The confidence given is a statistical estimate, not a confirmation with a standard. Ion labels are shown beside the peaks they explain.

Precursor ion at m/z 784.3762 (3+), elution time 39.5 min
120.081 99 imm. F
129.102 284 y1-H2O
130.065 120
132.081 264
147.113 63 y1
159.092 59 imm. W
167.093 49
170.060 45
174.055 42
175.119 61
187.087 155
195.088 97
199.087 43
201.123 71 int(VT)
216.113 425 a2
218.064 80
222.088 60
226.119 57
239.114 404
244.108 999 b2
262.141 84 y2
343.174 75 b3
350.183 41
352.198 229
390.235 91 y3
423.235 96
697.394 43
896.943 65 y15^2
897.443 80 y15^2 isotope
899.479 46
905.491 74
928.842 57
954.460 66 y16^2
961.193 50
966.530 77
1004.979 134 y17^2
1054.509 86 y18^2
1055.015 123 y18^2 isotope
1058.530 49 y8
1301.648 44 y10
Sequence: GWVTDGFSSLKDYW[Dioxidation]STVKDK (prob. 0.35)
Neutral mass: 2350.107 Da

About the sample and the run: Sample species: Homo sapiens. Conditions of this sample: material: HDL from plasma; clinical group: healthy control (potential kidney donor). Cleavage enzyme: trypsin. Measurements were performed with Q Exactive as the instrument.